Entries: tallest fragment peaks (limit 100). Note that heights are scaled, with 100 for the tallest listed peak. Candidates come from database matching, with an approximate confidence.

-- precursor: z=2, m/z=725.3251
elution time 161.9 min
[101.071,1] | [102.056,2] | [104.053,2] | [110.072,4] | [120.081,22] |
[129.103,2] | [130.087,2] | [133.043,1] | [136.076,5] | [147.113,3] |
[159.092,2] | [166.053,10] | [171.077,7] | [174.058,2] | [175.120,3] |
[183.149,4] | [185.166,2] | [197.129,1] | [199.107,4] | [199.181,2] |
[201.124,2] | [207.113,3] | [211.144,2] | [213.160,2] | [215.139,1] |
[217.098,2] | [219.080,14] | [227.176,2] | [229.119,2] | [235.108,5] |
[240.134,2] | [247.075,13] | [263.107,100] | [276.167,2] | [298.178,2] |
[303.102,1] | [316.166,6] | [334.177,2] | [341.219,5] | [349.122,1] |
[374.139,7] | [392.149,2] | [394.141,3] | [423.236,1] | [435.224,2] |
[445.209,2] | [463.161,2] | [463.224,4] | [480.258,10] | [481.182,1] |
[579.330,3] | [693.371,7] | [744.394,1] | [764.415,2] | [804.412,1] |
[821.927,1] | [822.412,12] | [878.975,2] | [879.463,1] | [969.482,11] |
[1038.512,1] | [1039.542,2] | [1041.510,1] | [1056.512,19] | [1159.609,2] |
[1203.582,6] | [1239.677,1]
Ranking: {"DMFSFENVGFTR": "firm"}
Mods: none | Elemental formula: C65H92N16O20S | Calculated mass: 1448.6395 Da | Intensity explained: 38% | Bond coverage: 10 of 11 | Protein: Guanine nucleotide exchange factor MSS4 (RABIF, A0A8V0ZZX9) | Order taken from the database: D1-M2
Annotated peaks:
- 102.056: immonium E
- 104.053: immonium M
- 120.081: immonium F
- 175.120: y1
- 219.080: a2
- 247.075: b2
- 276.167: y2
- 394.141: b3
- 423.236: y3
- 463.161: b4-H2O
- 480.258: y4
- 579.330: y5
- 693.371: y6
- 822.412: y7
- 969.482: y8
- 1038.512: y9-H2O
- 1056.512: y9
- 1203.582: y10

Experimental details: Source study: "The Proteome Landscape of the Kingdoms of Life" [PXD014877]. The sample: organism: Gallus gallus; fraction: high-pH fraction 7. Protease for the digest: trypsin. Note that the data were acquired on Q Exactive with HCD fragmentation.